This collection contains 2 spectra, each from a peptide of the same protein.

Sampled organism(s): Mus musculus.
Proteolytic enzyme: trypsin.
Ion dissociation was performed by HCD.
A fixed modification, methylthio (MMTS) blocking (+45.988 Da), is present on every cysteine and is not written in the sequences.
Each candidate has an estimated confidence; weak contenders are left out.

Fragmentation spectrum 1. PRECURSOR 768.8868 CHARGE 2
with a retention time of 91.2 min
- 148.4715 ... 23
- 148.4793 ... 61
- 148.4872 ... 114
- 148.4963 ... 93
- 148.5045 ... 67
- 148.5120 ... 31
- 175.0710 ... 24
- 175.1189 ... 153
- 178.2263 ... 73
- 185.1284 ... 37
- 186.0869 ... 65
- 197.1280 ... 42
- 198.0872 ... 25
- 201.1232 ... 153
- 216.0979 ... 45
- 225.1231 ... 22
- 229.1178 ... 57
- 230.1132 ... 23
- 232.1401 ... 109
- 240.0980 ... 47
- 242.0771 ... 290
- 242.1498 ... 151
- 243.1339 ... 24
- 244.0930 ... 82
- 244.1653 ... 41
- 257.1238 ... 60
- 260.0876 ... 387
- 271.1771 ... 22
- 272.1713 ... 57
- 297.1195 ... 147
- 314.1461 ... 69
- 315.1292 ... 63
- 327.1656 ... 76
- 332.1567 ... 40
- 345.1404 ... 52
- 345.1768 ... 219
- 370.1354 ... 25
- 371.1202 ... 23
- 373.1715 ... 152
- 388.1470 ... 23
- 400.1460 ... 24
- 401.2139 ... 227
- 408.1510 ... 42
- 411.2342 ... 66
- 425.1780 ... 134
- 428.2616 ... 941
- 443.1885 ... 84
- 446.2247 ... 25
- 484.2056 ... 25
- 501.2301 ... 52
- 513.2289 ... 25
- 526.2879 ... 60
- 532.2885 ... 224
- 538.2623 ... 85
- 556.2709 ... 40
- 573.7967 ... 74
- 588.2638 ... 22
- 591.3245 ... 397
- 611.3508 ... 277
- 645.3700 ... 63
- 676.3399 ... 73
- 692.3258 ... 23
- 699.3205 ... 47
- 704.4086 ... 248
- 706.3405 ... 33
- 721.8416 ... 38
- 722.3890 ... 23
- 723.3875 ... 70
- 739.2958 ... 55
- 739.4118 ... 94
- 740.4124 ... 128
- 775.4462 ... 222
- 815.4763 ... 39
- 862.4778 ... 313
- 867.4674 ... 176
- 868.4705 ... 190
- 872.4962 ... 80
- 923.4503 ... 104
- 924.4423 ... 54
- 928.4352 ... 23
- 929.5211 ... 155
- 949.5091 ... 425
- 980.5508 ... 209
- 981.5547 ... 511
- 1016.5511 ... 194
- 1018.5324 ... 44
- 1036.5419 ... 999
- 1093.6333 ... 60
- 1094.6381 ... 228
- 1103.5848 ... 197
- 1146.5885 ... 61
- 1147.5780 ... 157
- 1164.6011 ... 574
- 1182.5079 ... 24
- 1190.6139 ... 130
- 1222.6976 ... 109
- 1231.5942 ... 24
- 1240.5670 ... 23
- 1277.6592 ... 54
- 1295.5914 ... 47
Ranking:
- GSDIQSSSALYPVGR (99%)
Fragment annotation:
ion	m/z
y_10	1036.5419
y_4	428.2616
y_11	1164.6011
y_9	949.5091
y_5	591.3245
b_3	260.0876
y_8	862.4778
b_3-H2O	242.0771
y_6	704.4086
y_7	775.4462
a_4	345.1768
y_11-NH3	1147.5780
y_1	175.1189
internal DI-CO	201.1232
b_4	373.1715
internal IQ	242.1498
y_2	232.1401
y_11-H2O^2+	573.7967
y_4-NH3	411.2342
y_11-H2O	1146.5885
internal DI	229.1178
b_5	501.2301
internal QS	216.0979
y_10-H2O	1018.5324
internal PV	197.1280
internal AL	185.1284
internal QS-H2O	198.0872
b_5-NH3	484.2056
internal SS	175.0710
b_10-H2O	928.4352
b_6	588.2638
Likely interfering peptide: EGQQILQQPLPER/2 at m/z 768.41, with b_3 315.1292, y_3 401.2139, b_4 443.1885, b_5 556.2709, y_5 611.3508, y_6 739.4118, y_7 867.4674, y_8 980.5508, y_9 1093.6333

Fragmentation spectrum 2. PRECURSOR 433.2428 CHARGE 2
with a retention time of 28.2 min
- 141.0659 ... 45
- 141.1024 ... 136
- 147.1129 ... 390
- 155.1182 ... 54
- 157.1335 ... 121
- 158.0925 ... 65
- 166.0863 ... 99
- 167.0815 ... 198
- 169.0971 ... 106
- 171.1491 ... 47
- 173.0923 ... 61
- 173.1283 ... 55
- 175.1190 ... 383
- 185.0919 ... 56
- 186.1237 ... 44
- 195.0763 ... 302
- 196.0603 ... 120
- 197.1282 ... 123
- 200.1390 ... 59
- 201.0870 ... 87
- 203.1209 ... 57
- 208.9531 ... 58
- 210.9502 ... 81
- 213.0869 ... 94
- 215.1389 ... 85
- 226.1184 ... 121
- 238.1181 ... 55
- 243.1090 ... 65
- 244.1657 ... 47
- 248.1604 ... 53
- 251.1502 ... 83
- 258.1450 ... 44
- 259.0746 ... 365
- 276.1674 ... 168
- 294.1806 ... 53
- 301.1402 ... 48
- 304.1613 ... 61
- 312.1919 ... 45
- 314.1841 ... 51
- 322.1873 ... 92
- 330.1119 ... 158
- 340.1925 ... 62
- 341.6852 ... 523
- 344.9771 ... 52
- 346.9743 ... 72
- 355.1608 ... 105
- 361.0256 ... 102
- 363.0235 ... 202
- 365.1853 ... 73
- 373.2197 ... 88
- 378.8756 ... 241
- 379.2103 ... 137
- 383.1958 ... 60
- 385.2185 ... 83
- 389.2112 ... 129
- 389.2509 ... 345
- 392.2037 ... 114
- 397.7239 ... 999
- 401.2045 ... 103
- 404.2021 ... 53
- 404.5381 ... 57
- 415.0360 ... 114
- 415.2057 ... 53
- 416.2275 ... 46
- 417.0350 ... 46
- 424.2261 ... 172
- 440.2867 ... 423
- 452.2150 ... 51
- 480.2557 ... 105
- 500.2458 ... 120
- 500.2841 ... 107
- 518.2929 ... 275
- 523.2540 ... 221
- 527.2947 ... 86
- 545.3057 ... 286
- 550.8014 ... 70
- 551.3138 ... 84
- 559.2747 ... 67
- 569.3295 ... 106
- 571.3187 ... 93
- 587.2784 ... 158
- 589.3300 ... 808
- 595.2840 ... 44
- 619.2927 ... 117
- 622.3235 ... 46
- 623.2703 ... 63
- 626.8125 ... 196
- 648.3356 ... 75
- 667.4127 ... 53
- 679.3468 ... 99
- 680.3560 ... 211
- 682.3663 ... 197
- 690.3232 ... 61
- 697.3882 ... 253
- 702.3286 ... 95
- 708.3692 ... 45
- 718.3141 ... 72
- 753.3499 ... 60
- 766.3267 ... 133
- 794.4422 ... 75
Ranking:
- APQEPPVK (99%)
Fragment annotation:
ion	m/z
y_7^2+	397.7239
y_4	440.2867
y_1	147.1129
y_6	697.3882
b_5	523.2540
y_6-NH3	680.3560
a_2	141.1024
y_7-NH3^2+	389.2112
b_2	169.0971
y_5	569.3295
internal PQE	355.1608
y_5-H2O	551.3138
internal PQEPPV	648.3356
y_7	794.4422
y_6-H2O^2+	340.1925
internal PPV	294.1806
internal PQEP	452.2150
Likely interfering peptide: RLDAAYR/2 at m/z 432.74, with y_1 175.1190, b_3 385.2185, y_4 480.2557, b_5 527.2947, y_5 595.2840, y_6 708.3692

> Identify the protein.
Histone-lysine N-methyltransferase 2A (Kmt2a, P55200).